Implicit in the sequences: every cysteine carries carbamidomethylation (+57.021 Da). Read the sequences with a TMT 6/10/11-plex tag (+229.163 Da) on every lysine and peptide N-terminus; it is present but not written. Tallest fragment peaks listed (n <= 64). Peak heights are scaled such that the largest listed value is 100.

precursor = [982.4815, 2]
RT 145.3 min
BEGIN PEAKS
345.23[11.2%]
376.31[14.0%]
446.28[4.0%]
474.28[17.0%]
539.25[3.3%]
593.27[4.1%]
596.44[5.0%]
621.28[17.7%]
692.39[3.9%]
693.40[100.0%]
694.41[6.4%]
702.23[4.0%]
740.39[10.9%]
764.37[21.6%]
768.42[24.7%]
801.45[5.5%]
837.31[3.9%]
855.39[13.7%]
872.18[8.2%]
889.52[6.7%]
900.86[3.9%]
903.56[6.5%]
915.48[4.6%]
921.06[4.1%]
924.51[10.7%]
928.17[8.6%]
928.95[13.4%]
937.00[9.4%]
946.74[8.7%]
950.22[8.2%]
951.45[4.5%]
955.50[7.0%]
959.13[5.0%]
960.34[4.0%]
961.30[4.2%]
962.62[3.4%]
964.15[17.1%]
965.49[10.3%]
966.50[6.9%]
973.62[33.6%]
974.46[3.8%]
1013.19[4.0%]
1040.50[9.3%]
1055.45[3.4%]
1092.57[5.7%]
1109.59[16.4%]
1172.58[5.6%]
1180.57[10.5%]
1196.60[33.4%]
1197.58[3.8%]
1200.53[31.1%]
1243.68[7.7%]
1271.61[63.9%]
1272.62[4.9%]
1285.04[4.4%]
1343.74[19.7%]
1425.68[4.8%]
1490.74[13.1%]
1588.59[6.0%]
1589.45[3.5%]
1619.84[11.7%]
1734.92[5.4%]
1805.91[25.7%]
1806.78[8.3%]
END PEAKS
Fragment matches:
ion	m/z
y4	693.40
b9	1271.61
precursor-H2O^2+	973.62
y9	1196.60
b8	1200.53
b4	768.42
y5	764.37
y10	1343.74
b3	621.28
b2	474.28
y8	1109.59
y1	376.31
b5	855.39
y11	1490.74
y12	1619.84
b1	345.23
a4	740.39
y6	924.51
b6-H2O	965.49
b7	1040.50
a9	1243.68
a6	955.50
y4 iso1	694.41
b12	1588.59
y8-NH3	1092.57
a8	1172.58
y12-H2O^2+	801.45
y3	596.44
b9 iso1	1272.62
b11	1425.68
a3	593.27
a2	446.28
b5-H2O	837.31
y9 iso1	1197.58
b12 iso1	1589.45
y2	539.25
Leading candidate: DEFFSQGCAPGYK, probability 99%
Modifications: only the fixed ones
Precursor error: -3.4 ppm
Matched intensity: 74%
Backbone bonds with an ion: 11 of 12
Neutral mass: 1962.948 Da
Termini: one end was not made by the enzyme

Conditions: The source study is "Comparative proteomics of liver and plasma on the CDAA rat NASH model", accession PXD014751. The biological source of the sample is Rattus norvegicus. Recorded for this sample: strain: Han Wistar (RjHan:WI); time: 12 weeks on diet; diet: CDAA and CSAA animals mixed in one TMT plex. The protease here was trypsin. The instrument was Orbitrap Fusion Lumos, and the fragmentation method was CID. MS2 resolution: low (0.5 m/z tolerance).